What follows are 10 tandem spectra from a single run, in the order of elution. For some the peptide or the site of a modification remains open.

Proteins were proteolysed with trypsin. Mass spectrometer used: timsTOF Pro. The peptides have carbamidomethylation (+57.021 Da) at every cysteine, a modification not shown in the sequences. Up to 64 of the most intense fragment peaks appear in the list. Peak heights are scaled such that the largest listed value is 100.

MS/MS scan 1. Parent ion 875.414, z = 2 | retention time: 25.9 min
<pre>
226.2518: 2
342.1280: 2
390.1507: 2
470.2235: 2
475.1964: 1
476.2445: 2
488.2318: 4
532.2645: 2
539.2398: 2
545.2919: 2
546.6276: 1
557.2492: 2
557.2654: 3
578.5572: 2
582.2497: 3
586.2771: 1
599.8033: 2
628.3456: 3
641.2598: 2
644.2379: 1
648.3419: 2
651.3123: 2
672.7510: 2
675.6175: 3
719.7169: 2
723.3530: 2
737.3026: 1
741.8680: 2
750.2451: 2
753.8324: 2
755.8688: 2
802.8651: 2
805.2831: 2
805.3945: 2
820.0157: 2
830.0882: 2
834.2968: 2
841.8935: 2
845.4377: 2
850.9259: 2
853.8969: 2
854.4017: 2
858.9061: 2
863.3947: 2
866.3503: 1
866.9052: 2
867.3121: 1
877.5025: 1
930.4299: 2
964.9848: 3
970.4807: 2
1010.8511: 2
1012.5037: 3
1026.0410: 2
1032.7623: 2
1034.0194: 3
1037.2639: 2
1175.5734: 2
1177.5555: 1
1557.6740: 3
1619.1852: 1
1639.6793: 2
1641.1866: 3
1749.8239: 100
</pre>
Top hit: TSRPDNEVIYSPDEK
Chance of being right: 90%
Mods: none; Backbone bonds with an ion: 4 of 14; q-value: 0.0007; From protein: Transketolase (tktb, A0A8C9ZAL0)
Fragment annotation: p (1749.8239), y4 (488.2318), b9 (1012.5037), b5 (557.2654), y4-18 (470.2235), p-17^2 (866.9052), y5-18 (557.2492), b10 (1175.5734)

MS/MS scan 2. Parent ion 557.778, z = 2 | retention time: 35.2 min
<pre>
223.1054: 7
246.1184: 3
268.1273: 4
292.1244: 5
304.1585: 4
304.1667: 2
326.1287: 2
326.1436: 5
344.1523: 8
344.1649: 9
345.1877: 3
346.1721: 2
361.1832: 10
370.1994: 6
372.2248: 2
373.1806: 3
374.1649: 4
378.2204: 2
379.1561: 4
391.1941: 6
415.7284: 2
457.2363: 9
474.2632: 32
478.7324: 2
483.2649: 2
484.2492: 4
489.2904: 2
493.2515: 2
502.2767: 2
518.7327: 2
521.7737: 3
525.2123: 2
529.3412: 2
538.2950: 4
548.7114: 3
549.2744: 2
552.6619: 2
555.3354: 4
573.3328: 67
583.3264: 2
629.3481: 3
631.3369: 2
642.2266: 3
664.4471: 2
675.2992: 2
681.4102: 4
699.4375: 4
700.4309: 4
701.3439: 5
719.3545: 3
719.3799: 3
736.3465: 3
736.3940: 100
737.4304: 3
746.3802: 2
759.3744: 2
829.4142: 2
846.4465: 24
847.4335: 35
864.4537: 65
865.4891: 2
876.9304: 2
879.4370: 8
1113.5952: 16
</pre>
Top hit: SYQYVLGER
Chance of being right: 99%
Mods: none; Backbone bonds with an ion: 6 of 8; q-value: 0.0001
Fragment annotation: y6 (736.3940), y5 (573.3328), y7 (864.4537), y7-17 (847.4335), y4 (474.2632), y7-18 (846.4465), y3 (361.1832), y4-17 (457.2363), y3-17 (344.1523), a2 (223.1054), QYV internal (391.1941), y2 (304.1585), b3 (379.1561)

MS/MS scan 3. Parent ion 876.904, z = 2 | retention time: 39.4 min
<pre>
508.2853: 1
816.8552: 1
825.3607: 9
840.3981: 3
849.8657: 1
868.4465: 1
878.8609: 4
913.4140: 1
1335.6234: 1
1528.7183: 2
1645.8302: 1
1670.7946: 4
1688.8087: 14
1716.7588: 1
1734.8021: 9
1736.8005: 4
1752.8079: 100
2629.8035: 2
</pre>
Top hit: HSNM[Oxidation]TGGLVTACLYGR
Chance of being right: 60%
Fragment annotation: p (1752.8079), y7 (840.3981), y14 (1528.7183), y4 (508.2853), b9 (913.4140)

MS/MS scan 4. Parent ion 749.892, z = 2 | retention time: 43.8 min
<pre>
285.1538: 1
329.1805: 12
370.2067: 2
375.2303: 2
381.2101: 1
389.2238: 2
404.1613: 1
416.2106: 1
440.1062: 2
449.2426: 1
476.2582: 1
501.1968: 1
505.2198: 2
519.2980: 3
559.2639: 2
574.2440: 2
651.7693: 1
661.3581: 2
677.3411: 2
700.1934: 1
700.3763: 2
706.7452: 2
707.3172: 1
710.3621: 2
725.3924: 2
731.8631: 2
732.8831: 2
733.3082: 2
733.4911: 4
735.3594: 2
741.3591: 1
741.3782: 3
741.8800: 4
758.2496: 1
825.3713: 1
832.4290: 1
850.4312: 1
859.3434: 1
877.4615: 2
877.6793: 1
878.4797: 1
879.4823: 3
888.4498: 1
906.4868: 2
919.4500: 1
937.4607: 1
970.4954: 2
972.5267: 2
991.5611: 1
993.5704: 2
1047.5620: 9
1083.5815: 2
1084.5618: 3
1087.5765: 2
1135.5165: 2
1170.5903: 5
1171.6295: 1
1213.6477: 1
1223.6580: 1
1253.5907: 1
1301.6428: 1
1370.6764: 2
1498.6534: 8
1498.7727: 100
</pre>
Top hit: KAESPVYTIEFSK
Chance of being right: 90%
Mods: none; Backbone bonds with an ion: 4 of 12; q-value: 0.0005; From protein: Alpha glucosidase 2 (gaa2, A0A8C9WSA8)
Fragment annotation: p (1498.7727), b3 (329.1805), y10 (1170.5903), p-17^2 isotope (741.8800), p-17^2 (741.3782), y12 (1370.6764), y3 (381.2101), b4 (416.2106)

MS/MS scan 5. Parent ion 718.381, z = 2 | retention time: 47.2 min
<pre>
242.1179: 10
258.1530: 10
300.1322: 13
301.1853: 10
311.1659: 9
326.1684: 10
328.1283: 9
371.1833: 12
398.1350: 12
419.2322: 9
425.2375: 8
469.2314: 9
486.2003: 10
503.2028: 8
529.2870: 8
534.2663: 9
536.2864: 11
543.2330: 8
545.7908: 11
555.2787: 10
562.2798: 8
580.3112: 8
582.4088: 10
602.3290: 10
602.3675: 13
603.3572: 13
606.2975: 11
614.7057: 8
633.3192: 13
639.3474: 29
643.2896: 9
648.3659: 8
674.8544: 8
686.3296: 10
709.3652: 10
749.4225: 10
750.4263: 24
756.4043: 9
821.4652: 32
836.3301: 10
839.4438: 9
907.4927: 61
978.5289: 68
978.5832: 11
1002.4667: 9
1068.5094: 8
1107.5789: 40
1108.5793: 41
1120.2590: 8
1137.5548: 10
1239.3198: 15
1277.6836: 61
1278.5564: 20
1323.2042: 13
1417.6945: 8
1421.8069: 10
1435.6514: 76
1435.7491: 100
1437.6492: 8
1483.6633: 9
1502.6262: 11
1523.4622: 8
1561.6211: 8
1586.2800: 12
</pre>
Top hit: SAGIEASAFADLKR
Chance of being right: 99%
Mods: none; Backbone bonds with an ion: 7 of 13; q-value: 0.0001; From protein: Decorin (dcn, A0A8C9YU28)
Fragment annotation: p (1435.7491), y9 (978.5289), y12 (1277.6836), y8 (907.4927), y10 isotope (1108.5793), y10 (1107.5789), y12^2 (639.3474), y5 (602.3675), y10-17^2 (545.7908), y11-17^2 (602.3290), p-18^2 (709.3652), y6 (749.4225), b11-18 (1002.4667), b4-18 (311.1659), y13^2 (674.8544)

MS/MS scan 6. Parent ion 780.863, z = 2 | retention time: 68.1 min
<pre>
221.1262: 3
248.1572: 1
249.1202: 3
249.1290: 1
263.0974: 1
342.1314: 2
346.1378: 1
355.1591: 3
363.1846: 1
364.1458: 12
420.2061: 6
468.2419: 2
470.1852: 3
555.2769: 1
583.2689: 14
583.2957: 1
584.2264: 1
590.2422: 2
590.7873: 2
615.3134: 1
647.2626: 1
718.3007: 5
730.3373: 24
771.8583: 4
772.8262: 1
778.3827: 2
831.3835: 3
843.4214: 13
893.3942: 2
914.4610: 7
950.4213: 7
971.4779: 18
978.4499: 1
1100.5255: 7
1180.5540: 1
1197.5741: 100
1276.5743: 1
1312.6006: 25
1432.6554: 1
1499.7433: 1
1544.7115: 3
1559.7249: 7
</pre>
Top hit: TFDPEGAIFYGDTK
Chance of being right: 99%
Mods: none; Backbone bonds with an ion: 11 of 13; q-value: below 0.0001; From protein: Sex hormone-binding globulin (shbg, A0A8C9ZC22)
Fragment annotation: y11 (1197.5741), y12 (1312.6006), y6 (730.3373), y9 (971.4779), y5 (583.2689), y7 (843.4214), b3 (364.1458), y10 (1100.5255), y8 (914.4610), y4 (420.2061), b7 (718.3007), p-18^2 (771.8583), a2 (221.1262), b8 (831.3835), PEGA internal (355.1591), b2 (249.1202), PEGAI internal (468.2419), b5 (590.2422), y11-17 (1180.5540), PEGAIF internal (615.3134), b6 (647.2626), y2 (248.1572), b9 (978.4499), y3 (363.1846), b3-18 (346.1378)

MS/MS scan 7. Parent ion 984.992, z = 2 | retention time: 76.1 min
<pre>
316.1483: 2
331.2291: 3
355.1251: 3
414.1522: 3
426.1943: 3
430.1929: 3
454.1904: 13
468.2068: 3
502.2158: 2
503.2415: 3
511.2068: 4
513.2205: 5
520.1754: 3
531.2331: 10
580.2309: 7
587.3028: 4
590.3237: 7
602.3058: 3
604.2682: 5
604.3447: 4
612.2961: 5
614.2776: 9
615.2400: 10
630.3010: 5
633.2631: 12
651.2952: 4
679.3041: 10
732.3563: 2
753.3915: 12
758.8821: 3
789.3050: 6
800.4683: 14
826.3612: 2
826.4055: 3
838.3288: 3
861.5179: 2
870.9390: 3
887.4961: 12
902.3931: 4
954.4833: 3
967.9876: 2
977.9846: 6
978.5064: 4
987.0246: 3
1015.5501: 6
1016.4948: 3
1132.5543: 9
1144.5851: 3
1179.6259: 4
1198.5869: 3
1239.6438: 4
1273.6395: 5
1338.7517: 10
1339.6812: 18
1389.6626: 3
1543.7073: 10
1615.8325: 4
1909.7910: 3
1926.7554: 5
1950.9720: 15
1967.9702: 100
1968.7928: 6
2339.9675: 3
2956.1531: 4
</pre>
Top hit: VESNTVTGDLTVYWVASK
Chance of being right: 90%
Mods: none; Backbone bonds with an ion: 8 of 17; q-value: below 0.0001; From protein: Fibronectin (fn1b, A0A8C9ZX75)
Fragment annotation: y12 (1339.6812), y6 (753.3915), b5 (531.2331), y5 (590.3237), b5-18 (513.2205), b6-18 (612.2961), b6 (630.3010), y16^2 (870.9390), b12-18 (1198.5869), b10 (1016.4948), a5 (503.2415), b4 (430.1929), b3 (316.1483)

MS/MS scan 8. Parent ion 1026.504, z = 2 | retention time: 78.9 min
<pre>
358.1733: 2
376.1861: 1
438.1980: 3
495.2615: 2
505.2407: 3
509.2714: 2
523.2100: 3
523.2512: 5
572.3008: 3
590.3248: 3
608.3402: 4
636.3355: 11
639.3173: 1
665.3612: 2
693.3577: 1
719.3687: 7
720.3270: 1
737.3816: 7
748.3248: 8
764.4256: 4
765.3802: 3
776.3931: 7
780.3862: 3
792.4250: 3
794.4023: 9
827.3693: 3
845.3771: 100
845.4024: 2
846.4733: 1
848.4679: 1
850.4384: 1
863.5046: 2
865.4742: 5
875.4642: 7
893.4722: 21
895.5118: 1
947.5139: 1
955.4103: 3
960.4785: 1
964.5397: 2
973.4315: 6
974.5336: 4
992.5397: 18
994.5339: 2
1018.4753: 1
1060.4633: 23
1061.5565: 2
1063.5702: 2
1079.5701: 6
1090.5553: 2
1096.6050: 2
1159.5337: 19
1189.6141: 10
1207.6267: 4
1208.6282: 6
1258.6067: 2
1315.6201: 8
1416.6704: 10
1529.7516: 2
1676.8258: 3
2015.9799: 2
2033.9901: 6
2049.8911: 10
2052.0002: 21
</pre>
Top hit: EVFFLTGVVSQPPGADCTK
Chance of being right: 99%
Mods: only the fixed ones; Backbone bonds with an ion: 11 of 18; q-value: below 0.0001; From protein: Protein Z, vitamin K-dependent plasma glycoprotein a (proza, A0A8C9XU41)
Fragment annotation: y8 (845.3771), y10 (1060.4633), p (2052.0002), b8 (893.4722), y11 (1159.5337), b9 (992.5397), b5 (636.3355), y14 (1416.6704), b11-18 (1189.6141), b7 (794.4023), y13 (1315.6201), y7 (748.3248), b8-18 (875.4642), b6 (737.3816), b6-18 (719.3687), b7-18 (776.3931), y9 (973.4315), b11 isotope (1208.6282), b10 (1079.5701), b4 (523.2512), a8 (865.4742), b11 (1207.6267), b9-18 (974.5336), a5 (608.3402), PPGAD internal (438.1980), b4-18 (505.2407), y15^2 (765.3802), y4 (523.2100), y8-18 (827.3693), y16 (1676.8258), a9 (964.5397), b3-18 (358.1733), y12 (1258.6067), FFLT internal (509.2714), b10-18 (1061.5565), y15 (1529.7516), b3 (376.1861)

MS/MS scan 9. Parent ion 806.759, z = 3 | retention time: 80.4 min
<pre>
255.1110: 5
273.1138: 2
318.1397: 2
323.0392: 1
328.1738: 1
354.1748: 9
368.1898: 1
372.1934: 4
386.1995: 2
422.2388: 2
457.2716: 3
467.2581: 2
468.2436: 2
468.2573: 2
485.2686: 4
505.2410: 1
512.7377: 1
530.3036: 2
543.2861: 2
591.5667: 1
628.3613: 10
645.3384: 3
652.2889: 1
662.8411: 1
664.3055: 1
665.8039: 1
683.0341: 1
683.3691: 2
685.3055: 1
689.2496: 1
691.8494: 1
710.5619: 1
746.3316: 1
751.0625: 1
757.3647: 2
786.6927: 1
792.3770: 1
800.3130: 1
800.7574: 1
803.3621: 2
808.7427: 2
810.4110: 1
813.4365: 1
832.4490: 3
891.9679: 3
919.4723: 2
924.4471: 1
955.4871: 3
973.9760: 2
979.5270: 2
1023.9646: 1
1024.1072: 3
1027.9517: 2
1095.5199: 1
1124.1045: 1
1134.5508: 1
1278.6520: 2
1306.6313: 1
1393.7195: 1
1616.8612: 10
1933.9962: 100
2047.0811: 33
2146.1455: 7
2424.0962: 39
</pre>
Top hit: GNTVLPGYPKPLSDFGFPPSVTK
Chance of being right: 90%
Mods: none; Backbone bonds with an ion: 8 of 22; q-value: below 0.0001; From protein: Matrix metallopeptidase 30 (mmp30, A0A8C9YZN0)
Fragment annotation: y18 (1933.9962), y19 (2047.0811), y6 (628.3613), y15 (1616.8612), b4-18 (354.1748), y20 (2146.1455), b3-18 (255.1110), b5 (485.2686), a5 (457.2716), y8 (832.4490), y9 (979.5270), b5-17 (468.2436), PGYPK internal (543.2861), b5-18 (467.2581), y21^2 (1124.1045), p-18^3 (800.7574)

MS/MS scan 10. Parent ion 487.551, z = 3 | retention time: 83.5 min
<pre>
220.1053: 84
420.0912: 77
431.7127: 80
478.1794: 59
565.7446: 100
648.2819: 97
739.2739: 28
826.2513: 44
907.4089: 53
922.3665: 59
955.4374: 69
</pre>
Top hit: GHMITGSEAASDER
Chance of being right: 60%
Fragment annotation: y6 (648.2819), b10 (955.4374)